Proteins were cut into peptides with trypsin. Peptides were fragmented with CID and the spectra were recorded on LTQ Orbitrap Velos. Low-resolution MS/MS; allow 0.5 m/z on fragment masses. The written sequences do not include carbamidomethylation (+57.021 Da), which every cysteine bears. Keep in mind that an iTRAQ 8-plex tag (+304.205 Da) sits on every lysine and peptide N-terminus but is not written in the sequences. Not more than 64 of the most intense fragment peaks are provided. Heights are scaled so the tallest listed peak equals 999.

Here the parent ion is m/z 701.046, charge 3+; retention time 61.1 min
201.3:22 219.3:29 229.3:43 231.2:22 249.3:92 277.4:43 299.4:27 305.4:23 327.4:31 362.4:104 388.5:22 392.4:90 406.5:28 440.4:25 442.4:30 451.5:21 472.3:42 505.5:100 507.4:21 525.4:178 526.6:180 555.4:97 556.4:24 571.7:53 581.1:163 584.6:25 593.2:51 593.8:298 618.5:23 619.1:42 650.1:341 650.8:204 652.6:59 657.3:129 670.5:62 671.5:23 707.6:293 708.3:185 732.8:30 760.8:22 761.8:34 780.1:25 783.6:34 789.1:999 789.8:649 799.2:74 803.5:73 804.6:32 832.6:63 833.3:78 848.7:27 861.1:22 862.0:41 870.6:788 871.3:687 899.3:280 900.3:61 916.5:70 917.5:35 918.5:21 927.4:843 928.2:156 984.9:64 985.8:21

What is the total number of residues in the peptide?
Its length is 12 residues.

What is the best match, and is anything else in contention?
TVFTKLDYYLDD
Certainty: very strong
Other contenders: none

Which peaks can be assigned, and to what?
y2-H2O: 231.2
y2: 249.3
y3: 362.4
b1: 406.5
b2: 505.5
y4-H2O: 507.4
y4: 525.4
b5²⁺: 593.8
b6²⁺: 650.1
b3: 652.6
y5-H2O: 670.5
y5-H2O isotope: 671.5
b7²⁺: 707.6
b8²⁺: 789.1
y10²⁺: 799.2
y6: 803.5
y6 isotope: 804.6
y11²⁺: 848.7
b9²⁺: 870.6
y7: 916.5
y7 isotope: 917.5
b10²⁺: 927.4
b11²⁺: 984.9